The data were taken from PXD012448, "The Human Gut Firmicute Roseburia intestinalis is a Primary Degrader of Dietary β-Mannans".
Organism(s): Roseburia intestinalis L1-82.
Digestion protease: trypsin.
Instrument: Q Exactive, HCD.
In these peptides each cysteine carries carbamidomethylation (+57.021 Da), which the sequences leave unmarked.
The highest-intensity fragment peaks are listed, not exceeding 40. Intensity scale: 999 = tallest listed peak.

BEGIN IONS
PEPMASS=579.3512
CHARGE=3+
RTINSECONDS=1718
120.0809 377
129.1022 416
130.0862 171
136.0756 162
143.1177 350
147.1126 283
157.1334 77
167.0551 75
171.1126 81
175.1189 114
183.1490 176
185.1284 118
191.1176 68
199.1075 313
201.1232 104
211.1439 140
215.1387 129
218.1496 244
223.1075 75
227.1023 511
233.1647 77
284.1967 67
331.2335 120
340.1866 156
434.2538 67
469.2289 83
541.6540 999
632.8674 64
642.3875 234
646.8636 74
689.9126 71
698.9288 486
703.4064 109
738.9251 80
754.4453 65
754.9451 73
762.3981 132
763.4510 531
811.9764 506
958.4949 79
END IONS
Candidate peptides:
1) LPEIEIRKPESILAK	0.99
PTMs: none | Share of listed intensity explained: 74% | Cleavages seen: 8 of 14 | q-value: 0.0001 | Protein match: Type III pantothenate kinase (coaX, C7G5P8) | Location: 168-182 | Neutral mass: 1735.032 Da
Fragment assignments: y1-H2O = 129.1022 | y1-NH3 = 130.0862 | y1 = 147.1126 | internal-LA-CO = 157.1334 | a2 = 183.1490 | internal-LA = 185.1284 | internal-PE-CO = 199.1075 | y2-NH3 = 201.1232 | b2 = 211.1439 | y2 = 218.1496 | internal-PE = 227.1023 | y3 = 331.2335 | b3 = 340.1866 | internal-PEIE = 469.2289 | y14+++ = 541.6540 | y11++ = 642.3875 | b11++ = 646.8636 | y12++ = 698.9288 | b12++ = 703.4064 | y13-H2O++ = 754.4453 | y13-H2O++ M+1 = 754.9451 | y13++ = 763.4510 | y14++ = 811.9764